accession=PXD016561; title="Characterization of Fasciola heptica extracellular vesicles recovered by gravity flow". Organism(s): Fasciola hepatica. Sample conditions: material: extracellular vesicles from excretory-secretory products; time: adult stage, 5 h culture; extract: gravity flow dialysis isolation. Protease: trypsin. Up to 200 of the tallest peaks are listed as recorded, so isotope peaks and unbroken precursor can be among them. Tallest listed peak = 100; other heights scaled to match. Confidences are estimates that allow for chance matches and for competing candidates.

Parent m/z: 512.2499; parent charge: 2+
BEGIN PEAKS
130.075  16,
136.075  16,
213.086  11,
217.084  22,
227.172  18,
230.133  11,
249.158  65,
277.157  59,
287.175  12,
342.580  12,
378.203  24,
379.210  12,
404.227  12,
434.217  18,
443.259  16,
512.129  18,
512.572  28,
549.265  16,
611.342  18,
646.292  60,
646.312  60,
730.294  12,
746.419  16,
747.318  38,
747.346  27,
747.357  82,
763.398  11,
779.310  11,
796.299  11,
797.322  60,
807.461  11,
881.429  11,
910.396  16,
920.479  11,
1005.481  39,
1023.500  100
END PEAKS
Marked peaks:
434.217  y3
646.292  y5
747.346  y6
277.157  b2
378.203  b3
249.158  a2
1023.500  parent
136.075  immonium Y
379.210  b3 isotope
Match: YLTPDC[+57.0215]VR
Chance of being right: 90%
Bond coverage: 3 of 7
Order not fixed by the main ion series: Y1-L2, P4-D5, C6-R8